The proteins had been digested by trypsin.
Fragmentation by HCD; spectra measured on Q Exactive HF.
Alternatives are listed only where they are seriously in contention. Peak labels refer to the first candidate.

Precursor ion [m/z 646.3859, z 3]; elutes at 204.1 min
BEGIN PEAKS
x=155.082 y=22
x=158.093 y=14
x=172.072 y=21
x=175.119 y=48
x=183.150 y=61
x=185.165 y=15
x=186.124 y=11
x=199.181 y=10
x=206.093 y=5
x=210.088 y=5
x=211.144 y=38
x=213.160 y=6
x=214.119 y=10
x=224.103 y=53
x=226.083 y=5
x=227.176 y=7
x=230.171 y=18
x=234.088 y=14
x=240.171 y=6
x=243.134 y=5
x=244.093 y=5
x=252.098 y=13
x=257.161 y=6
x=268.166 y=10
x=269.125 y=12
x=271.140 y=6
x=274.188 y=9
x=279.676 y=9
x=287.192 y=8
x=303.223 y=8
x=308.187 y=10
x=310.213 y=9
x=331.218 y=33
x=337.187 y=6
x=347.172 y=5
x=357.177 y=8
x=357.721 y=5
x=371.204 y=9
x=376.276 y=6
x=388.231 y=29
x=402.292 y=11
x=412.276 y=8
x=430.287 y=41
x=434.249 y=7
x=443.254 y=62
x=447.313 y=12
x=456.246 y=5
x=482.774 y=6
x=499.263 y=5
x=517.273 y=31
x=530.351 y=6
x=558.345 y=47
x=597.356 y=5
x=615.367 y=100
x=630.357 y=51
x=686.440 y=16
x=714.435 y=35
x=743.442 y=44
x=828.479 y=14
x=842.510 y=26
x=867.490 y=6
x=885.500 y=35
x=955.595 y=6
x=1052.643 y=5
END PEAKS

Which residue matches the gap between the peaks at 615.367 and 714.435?
It works out to 99.068, which fits valine (V) (residue mass 99.068).

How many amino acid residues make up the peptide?
It contains 16 residues.

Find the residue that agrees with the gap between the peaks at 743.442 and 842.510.
gap=99.068; residue=valine (V); residue mass=99.068

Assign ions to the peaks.
155.082 (int. GP), 158.093 (y1-NH3), 172.072 (int. NG), 175.119 (y1), 183.150 (int. PL-CO), 185.165 (int. LV-CO), 186.124 (int. VN-CO), 199.181 (int. IL-CO), 211.144 (int. PL), 213.160 (int. LV), 214.119 (int. VN), 226.083 (int. EN-H2O), 227.176 (int. IL), 230.171 (intact tag), 243.134 (int. LE), 244.093 (int. EN), 257.161 (y2-NH3), 268.166 (int. GPL), 269.125 (int. NGP), 271.140 (int. GVN), 274.188 (y2), 303.223 (a1), 310.213 (int. PLV), 331.218 (b1), 357.177 (int. LEN), 371.204 (y3-NH3), 388.231 (y3), 402.292 (a2), 412.276 (b2-H2O), 430.287 (b2), 456.246 (int. LENV), 499.263 (y4-H2O), 517.273 (y4), 530.351 (a3), 558.345 (b3), 597.356 (b4-H2O), 615.367 (b4), 630.357 (y5), 686.440 (a5), 714.435 (b5), 743.442 (y6), 828.479 (b6), 842.510 (y7), 867.490 (b7-H2O), 885.500 (b7), 955.595 (y8), 1052.643 (y9)

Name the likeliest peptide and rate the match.
[TMT6plex]-TVQGVNGPLVILENVR (near certain)

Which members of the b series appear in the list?
b1, b2, b3, b4, b5, b6 and b7.

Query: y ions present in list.
y1, y2, y3, y4, y5, y6, y7, y8 and y9.

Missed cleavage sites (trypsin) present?
No missed sites.